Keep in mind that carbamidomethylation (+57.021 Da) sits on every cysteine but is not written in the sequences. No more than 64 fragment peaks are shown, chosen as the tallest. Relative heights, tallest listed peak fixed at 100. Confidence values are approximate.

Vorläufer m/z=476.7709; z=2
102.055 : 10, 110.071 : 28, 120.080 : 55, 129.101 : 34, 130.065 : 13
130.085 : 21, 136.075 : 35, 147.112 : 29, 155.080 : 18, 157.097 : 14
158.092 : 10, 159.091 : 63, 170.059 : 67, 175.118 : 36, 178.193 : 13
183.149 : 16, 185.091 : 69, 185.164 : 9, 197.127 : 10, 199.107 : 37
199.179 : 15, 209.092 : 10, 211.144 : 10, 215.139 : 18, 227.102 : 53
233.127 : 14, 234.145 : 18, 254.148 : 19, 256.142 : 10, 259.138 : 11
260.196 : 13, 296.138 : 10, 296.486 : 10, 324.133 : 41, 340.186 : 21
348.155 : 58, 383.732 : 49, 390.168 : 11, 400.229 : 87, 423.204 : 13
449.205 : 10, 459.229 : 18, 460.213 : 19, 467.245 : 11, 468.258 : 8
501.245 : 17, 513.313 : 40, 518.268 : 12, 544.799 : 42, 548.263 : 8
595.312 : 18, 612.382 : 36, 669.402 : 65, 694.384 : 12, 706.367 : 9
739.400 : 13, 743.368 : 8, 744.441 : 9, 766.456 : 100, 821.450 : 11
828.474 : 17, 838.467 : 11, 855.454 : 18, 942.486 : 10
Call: WPGVLPAGR
Confidence: 99%
Alternatives: none
PTMs: none | Chemical formula: C45H69N13O10 | Calculated monoisotopic mass: 951.5290 Da | Precursor mass error: -1.9 ppm | Matched intensity: 33% | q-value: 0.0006 | Measured neutral mass: 951.527 Da
Ions assigned:
766.456	y8+
400.229	y4+
669.402	y7+
159.091	immonium W
383.732	y8++
513.313	y5+
175.118	y1+
612.382	y6+
254.148	int(PGV)
158.092	y1-NH3+
256.142	a2+
468.258	prec-NH3++

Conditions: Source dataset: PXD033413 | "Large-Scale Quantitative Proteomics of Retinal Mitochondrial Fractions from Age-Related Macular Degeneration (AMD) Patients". Organism: Homo sapiens. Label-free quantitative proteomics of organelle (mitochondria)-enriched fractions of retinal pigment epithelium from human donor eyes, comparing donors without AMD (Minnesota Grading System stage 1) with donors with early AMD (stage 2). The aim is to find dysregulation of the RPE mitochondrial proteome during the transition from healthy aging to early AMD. Cleaved with trypsin. Instrument | Orbitrap Fusion Lumos.